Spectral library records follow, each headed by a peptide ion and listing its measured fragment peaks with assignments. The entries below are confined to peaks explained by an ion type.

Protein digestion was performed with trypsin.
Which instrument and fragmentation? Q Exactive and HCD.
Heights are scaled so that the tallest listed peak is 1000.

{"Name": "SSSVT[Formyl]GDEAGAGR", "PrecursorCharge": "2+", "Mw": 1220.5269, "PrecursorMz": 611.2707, "mz": [102.055,147.076,175.072,175.119,244.093,262.104,316.150,343.161,360.198,431.236,560.278,602.269,602.759,732.324,843.359,861.365,960.441,1047.467], "intensity": [197,176,288,737,875,170,182,395,242,365,306,410,547,843,1000,939,304,219], "annotation": ["immonium E","a2","b2","y1","b3-H2O","b3","SVT[Formyl] internal","b4-H2O","y4","y5","y6","prec-H2O²⁺","prec-NH3²⁺","y8","y9-H2O","y9","y10","y11"]}
Match probability: 0.90

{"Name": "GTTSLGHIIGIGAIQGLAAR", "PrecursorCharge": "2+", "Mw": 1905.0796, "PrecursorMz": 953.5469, "mz": [175.119,251.149,308.172,317.193,329.144,487.298,615.359,626.325,636.310,654.319,695.420,723.930,728.443,739.409,749.397,767.403,799.481,856.499,880.487,937.511,944.545,969.585,1026.604,1050.593,1139.687,1252.773,1389.832,1446.850], "intensity": [195,59,79,81,57,90,108,198,92,496,127,109,64,207,83,625,84,533,392,114,189,112,870,223,1000,406,92,205], "annotation": ["y1","HI internal","LGH internal","y3","b4-H2O","y5","y6","a7","b7-H2O","b7","y14²⁺","y15²⁺","y7","a8","b8-H2O","b8","y8","y9","b9","b10","prec-H2O²⁺","y10","y11","b11","y12","y13","y14","y15"]}
Match probability: 0.99